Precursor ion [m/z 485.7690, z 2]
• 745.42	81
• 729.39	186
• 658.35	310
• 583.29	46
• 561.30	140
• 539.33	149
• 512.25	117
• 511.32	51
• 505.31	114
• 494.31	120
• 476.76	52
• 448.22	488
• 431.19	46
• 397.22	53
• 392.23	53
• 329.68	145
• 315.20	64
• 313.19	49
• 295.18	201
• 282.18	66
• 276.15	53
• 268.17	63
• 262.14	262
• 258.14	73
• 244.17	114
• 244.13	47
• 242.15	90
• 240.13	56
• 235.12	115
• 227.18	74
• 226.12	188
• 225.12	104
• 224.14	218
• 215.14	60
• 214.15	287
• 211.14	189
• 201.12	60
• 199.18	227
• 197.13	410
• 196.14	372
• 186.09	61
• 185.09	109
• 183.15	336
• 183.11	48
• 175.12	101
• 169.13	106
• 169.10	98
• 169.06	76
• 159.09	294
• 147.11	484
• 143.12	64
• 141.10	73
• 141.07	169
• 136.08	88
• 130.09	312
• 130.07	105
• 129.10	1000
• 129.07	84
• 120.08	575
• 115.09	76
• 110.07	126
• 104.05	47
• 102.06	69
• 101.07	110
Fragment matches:
147.11  y1 +K
262.14  y2 +D
448.22  y3 +W
561.30  y4 +I
658.35  y5 +P
329.68  y5^2
729.39  y6 +A
242.15  b2 +QL
313.19  b3 +A
129.10  y1-H2O
130.09  y1-NH3
244.13  y2-H2O
431.19  y3-NH3
224.14  b2-H2O
225.12  b2-NH3
295.18  b3-H2O
392.23  b4-H2O
505.31  b5-H2O
101.07  a1
214.15  a2
476.76  prec-H2O^2
282.18  int(LAP)
512.25  int(PIWD)
159.09  Imm-W
Candidate: QLAPIWDK (0.99)
Modified residues: none; Chemical formula: C46H71N11O12; Theoretical neutral mass: 969.5284 Da; Precursor mass error: -5.1 ppm; Cleavages seen: 6 of 7; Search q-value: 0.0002; Source protein: Protein disulfide-isomerase (P4HB, P07237); Location: 402-409; Taxon: Homo sapiens; Residues the ladder does not order: Q1-L2

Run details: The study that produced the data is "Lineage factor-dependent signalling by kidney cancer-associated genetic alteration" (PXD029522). The origin of the sample is Homo sapiens. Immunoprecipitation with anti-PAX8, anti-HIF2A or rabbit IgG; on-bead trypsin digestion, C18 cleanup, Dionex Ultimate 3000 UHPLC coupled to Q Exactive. Conditions of this sample: material: cells; health: clear cell renal cell carcinoma; treatment: anti-HIF2A pull-down. Proteins were cut into peptides with trypsin. Data were collected with HCD fragmentation on Q Exactive.